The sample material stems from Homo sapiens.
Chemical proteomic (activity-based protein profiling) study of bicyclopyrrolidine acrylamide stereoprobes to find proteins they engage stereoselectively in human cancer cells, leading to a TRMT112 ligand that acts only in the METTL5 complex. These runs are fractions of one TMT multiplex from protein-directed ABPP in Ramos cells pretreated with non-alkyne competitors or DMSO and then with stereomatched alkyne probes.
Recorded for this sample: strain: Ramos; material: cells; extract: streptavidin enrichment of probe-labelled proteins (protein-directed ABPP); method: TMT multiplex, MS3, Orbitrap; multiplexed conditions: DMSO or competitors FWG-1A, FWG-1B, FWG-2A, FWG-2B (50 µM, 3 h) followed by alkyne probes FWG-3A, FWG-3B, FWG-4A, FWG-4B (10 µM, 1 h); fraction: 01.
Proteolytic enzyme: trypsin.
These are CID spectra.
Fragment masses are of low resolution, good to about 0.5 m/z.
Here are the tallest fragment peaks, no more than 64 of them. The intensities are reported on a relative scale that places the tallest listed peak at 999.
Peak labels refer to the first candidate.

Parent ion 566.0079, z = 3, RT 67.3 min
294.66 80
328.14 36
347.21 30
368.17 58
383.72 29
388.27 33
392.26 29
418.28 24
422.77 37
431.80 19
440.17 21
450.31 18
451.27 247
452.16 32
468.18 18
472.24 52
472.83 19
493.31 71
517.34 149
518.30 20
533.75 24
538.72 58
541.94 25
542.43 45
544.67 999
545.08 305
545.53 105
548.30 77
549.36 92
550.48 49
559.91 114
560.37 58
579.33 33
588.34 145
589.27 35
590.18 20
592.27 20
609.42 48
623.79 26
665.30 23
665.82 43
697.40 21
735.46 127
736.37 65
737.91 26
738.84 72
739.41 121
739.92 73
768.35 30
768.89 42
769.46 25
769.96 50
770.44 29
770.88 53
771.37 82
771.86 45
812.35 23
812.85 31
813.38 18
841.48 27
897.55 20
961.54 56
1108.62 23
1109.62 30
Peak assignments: 451.27 is y1, 588.34 is y2, 735.46 is y3, 541.94 is y6 2+, 418.28 is b1, 517.34 is b2, 961.54 is b6, 1108.62 is b7, 559.91 is p-H2O 3+, 452.16 is y1 13C, 518.30 is b2 13C, 589.27 is y2 13C, 736.37 is y3 13C
Interpretation: (tmtpro)-LVPM(ox)TVFHK(tmtpro)
Certainty: confident
Modifications: a TMTpro tag on the N-terminus, oxidation on M4 and a TMTpro tag on K9 | Formula: C67[13C]14H132N14[15N]4O18S | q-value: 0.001 | Protein: Prolyl endopeptidase-like (PREPL, Q4J6C6) | Residues: 455-463 | Order taken from the database: M4-V6